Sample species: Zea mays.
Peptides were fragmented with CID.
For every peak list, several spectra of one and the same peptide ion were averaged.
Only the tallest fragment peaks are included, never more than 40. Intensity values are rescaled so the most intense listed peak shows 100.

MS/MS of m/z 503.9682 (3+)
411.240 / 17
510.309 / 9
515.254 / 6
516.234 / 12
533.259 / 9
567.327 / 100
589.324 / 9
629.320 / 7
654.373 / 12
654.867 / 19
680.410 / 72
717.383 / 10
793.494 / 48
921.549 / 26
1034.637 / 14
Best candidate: ALQYLQILGVVHR (99%)
Mods: none
Monoisotopic mass: 1508.8827 Da
Residues the ladder does not order: A1-Y4, V11-R13
Fragment matches: y3 at 411.24, y4 at 510.31, y5 at 567.33, y6 at 680.41, y7 at 793.49, y8 at 921.55, y9 at 1034.64, b5 at 589.32, b6 at 717.38, y11-NH3++ at 654.87, int QYLQ at 533.26